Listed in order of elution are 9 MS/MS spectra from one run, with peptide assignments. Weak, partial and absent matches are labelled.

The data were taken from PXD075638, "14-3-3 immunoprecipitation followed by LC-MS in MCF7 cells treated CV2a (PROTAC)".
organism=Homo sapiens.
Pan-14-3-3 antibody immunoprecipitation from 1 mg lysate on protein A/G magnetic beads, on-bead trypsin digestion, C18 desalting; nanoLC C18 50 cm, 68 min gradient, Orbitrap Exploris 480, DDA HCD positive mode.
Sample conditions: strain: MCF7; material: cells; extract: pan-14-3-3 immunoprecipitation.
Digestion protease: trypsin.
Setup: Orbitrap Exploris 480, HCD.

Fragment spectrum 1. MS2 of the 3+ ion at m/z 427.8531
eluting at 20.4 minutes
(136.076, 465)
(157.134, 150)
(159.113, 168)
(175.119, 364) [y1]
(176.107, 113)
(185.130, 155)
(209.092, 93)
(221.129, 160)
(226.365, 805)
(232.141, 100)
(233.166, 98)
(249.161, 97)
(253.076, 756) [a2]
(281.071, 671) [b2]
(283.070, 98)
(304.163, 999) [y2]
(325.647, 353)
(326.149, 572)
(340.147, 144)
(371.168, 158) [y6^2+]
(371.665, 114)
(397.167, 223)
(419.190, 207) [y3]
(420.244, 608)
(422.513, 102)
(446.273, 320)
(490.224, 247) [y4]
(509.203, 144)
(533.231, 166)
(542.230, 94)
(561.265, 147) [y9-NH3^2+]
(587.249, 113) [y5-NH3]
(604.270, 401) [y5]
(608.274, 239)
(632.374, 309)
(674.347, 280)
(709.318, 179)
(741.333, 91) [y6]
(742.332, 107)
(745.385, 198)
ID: C[Pyro-carbamidomethyl]HFIHNADER [0.75]

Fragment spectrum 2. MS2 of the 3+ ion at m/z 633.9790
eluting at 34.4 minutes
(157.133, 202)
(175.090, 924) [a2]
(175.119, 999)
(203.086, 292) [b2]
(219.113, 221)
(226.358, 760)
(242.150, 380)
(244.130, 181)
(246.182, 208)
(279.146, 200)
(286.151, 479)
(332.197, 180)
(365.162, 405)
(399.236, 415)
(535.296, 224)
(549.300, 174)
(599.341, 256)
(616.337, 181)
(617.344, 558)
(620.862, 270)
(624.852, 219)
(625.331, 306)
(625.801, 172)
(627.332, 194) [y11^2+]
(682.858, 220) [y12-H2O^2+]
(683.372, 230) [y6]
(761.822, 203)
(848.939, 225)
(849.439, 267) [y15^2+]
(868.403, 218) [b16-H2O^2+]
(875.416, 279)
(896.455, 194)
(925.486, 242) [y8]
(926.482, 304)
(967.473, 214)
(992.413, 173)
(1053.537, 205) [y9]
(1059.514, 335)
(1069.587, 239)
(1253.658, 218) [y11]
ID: AMSDLQ[Deamidated]SLQNQHTNALK [0.50]; alternatively AMSDLQSLQNQHTNALK isolated at M+1 [0.15]

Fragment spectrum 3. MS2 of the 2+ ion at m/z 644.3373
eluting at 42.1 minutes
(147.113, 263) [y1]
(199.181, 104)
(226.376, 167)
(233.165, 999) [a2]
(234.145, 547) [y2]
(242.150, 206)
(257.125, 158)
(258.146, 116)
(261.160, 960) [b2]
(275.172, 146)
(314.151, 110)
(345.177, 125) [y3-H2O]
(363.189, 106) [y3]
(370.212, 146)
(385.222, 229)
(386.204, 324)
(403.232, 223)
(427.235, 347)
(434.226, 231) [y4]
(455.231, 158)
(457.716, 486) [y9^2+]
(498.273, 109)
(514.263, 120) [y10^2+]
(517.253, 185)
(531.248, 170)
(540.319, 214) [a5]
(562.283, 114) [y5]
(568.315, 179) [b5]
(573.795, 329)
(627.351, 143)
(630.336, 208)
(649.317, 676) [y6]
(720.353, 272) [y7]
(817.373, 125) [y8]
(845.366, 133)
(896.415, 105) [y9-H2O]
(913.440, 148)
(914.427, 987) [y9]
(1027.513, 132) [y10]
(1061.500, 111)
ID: FLIPN[Ammonia-loss]ASQAESK [0.75]

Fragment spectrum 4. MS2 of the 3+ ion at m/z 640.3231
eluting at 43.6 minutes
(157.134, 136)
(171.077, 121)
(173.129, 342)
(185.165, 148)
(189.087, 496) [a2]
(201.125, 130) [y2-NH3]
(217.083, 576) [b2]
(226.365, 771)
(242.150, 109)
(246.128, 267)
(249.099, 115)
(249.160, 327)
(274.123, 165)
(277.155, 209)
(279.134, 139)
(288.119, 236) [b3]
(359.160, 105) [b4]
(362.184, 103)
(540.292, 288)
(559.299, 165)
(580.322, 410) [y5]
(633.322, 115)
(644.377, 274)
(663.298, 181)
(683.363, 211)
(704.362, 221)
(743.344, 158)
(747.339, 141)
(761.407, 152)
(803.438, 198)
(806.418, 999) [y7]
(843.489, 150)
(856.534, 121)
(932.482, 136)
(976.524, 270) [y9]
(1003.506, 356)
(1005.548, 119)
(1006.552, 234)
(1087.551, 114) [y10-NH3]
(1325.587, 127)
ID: SEAALDDLQGLPEPQHAK [0.90]
Theoretical neutral mass: 1917.9432 Da
Precursor mass error: +2.2 ppm
Bond coverage: 6 of 17
Residues the ladder does not order: S1-E2, L5-Q9, G10-L11, P12-E13, P14-K18

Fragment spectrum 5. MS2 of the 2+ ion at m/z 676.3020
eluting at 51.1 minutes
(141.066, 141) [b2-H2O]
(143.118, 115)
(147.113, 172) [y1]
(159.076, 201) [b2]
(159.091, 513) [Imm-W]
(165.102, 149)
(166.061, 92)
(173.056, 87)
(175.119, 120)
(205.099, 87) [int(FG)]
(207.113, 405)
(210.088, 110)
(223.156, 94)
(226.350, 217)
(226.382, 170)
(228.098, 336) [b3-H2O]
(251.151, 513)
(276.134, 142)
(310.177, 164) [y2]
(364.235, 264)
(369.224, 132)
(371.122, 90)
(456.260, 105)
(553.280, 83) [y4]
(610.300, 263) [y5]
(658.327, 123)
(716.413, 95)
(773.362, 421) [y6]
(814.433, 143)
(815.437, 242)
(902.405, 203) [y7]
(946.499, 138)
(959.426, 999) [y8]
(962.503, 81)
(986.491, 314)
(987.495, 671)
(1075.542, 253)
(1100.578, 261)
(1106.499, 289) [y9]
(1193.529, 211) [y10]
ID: GTSFGEYGGWYK [0.99]
Theoretical neutral mass: 1350.5881 Da
Precursor mass error: +1.0 ppm
Bond coverage: 9 of 11
Residues the ladder does not order: G1-T2, G9-W10

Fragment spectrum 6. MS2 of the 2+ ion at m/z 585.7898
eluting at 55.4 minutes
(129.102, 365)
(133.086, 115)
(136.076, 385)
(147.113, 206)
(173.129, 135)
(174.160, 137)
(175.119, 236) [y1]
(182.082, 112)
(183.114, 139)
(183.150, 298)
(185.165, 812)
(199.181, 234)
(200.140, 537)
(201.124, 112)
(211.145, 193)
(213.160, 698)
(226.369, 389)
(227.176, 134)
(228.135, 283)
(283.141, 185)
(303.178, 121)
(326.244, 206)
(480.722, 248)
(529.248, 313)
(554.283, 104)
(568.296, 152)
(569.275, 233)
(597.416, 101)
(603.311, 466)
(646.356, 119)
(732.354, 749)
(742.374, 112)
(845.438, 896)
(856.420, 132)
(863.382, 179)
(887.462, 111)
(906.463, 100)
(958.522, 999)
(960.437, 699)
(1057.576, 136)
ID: KDQMGGHELR [0.45]; alternatively QGQAPEQQQR isolated at M+1 [0.10]

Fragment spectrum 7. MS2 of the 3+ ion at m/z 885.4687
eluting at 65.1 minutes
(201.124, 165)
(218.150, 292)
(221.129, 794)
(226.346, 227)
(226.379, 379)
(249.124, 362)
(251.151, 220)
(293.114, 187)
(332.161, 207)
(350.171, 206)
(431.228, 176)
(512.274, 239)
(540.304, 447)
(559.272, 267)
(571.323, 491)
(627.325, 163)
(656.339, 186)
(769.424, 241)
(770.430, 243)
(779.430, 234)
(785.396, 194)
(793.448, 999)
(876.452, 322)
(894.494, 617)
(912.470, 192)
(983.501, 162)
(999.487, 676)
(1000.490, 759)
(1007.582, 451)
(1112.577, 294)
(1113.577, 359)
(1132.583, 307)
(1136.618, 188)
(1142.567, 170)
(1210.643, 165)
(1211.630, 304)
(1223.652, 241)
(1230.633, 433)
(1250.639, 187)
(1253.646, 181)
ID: unassigned

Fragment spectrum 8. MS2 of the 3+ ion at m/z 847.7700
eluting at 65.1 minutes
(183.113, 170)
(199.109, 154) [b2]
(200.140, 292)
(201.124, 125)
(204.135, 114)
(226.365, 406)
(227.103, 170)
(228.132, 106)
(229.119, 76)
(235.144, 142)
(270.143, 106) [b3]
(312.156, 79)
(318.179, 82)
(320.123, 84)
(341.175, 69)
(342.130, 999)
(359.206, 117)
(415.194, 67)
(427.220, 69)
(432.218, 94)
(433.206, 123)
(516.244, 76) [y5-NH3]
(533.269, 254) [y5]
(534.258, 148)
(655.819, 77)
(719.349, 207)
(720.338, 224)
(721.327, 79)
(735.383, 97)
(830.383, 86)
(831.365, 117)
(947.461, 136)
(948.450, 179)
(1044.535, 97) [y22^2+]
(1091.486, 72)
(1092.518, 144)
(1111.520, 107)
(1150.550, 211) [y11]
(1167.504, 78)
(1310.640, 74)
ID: TPAALAALSLTGS[Dehydrated]GTPPTAANYPSSSR [0.10]; alternatively TPAALAALS[Dehydrated]LTGSGTPPTAANYPSSSR [0.10]; alternatively TPAALAALSLTGSGT[Dehydrated]PPTAANYPSSSR [0.10]; alternatively TPAALAALSLT[Dehydrated]GSGTPPTAANYPSSSR [0.10]

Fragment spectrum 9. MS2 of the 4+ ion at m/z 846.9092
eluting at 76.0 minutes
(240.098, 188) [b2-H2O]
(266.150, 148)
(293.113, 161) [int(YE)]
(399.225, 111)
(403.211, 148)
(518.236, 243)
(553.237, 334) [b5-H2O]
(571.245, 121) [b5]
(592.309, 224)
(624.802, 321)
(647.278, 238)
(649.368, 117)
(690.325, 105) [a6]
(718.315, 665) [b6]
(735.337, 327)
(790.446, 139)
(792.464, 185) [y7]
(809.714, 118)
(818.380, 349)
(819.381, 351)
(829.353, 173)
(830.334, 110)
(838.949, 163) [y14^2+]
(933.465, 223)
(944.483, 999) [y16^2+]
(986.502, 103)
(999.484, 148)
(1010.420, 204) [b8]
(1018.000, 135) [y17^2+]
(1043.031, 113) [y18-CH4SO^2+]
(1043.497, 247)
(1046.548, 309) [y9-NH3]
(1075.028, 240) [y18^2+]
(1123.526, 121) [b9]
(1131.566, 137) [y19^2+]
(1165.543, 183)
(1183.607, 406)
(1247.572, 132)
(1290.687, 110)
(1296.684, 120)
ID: EQQNAFYEILNM[Oxidation]PNLNEEQRN[Deamidated]GFIQSLK [0.70]; alternatively EQQNAFYEILNM[Oxidation]PNLN[Deamidated]EEQRNGFIQSLK [0.05]